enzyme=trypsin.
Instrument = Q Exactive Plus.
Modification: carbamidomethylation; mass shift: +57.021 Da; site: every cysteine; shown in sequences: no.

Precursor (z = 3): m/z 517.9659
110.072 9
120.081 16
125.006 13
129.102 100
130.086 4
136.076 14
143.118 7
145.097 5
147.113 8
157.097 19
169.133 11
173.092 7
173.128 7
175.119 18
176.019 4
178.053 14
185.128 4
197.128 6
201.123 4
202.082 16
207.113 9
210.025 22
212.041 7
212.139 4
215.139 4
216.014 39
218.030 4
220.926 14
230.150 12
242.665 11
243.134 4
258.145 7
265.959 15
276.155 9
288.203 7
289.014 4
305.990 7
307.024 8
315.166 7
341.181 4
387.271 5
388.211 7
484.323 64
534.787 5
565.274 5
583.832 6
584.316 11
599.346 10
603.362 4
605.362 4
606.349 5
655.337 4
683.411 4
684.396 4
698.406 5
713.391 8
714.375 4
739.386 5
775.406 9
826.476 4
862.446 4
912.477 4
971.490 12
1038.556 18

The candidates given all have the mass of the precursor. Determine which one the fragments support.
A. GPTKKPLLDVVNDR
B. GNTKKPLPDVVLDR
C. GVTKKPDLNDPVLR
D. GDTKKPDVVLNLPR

Best fit: C
Matched b and y ions by option: 1 for A, 1 for B, 14 for C and 2 for D.

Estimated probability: 0.99
Fragment ions: 129.102 (a2); 157.097 (b2); 169.133 (int(PV-CO)); 173.128 (int(VT-CO)); 175.119 (y1); 197.128 (int(PV)); 201.123 (int(VT)); 230.150 (a3); 242.665 (y4^2); 258.145 (b3); 288.203 (y2); 341.181 (int(KPD)); 387.271 (y3); 484.323 (y4); 534.787 (b10^2); 583.832 (y10^2); 599.346 (y5); 698.406 (y12^2); 713.391 (y6); 826.476 (y7); 1038.556 (y9)